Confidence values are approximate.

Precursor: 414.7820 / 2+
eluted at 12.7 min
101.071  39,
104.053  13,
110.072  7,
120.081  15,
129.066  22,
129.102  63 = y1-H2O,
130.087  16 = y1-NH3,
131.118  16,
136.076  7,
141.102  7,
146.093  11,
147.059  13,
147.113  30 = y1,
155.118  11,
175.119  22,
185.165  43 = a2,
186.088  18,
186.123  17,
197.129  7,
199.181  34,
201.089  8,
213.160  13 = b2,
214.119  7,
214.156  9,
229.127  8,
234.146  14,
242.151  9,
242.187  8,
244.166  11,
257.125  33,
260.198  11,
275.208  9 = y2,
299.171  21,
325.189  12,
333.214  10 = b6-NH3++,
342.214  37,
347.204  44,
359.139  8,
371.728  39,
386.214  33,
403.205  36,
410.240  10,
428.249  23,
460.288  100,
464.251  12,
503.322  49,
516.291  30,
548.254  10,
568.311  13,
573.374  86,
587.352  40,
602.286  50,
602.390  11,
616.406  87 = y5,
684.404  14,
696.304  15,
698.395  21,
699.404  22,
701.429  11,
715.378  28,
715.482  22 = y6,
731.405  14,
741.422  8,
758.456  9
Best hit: IVEVLKK - 90%
PTMs: none
Molecular formula: C39H73N9O10
Precursor mass error: +1.7 ppm
Intensity explained: 20%
Source protein: DUF4272 domain-containing protein (Celly_3087, F0RDG2)
Species: Cellulophaga lytica
Apparently also in the isolation window: AGQIITAR (2+), giving b2 129.07, y1 175.12, b3 257.13, y3 347.20, y4 460.29, y5 573.37, y6 701.43, y7 758.46

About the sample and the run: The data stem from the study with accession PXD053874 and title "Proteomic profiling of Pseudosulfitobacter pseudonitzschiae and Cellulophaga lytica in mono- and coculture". The study's record names Cellulophaga lytica and Pseudosulfitobacter pseudonitzschiae. Conditions of this sample: material: cells from agar colonies; medium: RMAR agar (1.2% agar). Digested with trypsin. Acquired on Orbitrap Exploris 480 with HCD.